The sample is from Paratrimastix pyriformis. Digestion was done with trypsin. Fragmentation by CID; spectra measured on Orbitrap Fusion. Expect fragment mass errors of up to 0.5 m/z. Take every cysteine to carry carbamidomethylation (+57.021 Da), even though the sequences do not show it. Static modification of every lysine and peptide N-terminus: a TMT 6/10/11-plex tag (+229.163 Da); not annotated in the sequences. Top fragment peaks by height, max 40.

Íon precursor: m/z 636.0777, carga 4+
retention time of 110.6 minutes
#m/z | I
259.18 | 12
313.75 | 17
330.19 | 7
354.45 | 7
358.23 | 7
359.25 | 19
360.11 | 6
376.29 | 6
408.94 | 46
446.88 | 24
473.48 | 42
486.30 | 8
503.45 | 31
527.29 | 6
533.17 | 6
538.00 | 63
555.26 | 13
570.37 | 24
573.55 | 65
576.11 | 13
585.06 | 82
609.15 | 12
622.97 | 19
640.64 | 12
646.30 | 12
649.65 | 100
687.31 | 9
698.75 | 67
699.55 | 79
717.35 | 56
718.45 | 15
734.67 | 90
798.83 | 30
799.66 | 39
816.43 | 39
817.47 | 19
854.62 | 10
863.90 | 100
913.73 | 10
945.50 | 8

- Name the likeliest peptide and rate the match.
  GAGACAVEEAVEYLNAHGHK - very strong, 99%

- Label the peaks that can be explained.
  y9++	649.65
y13++	863.90
y11++	734.67
y8++	585.06
y10++	698.75
b10++	573.55
b6	717.35
b7	816.43
y7++	503.45
y12++	798.83
y6++	446.88
y3	570.37
y1-NH3 or b6++	359.25
b11++	622.97
b7 13C	817.47
b6 13C	718.45
a1	259.18
y14+++	609.15
b5	646.30
y13-H2O++	854.62
b12++	687.31
b4	486.30
b8	945.50
y4++	354.45
a2	330.19
y1	376.29
y12+++	533.17

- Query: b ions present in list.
  b4, b5, b6, b7, b8, b10, b11 and b12.

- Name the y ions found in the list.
  y1, y3, y4, y6, y7, y8, y9, y10, y11, y12, y13 and y14.

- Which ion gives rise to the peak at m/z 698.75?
  That peak, m/z 698.75, is y10++: the last 10 residues (VEYLNAHGHK), charge 2+.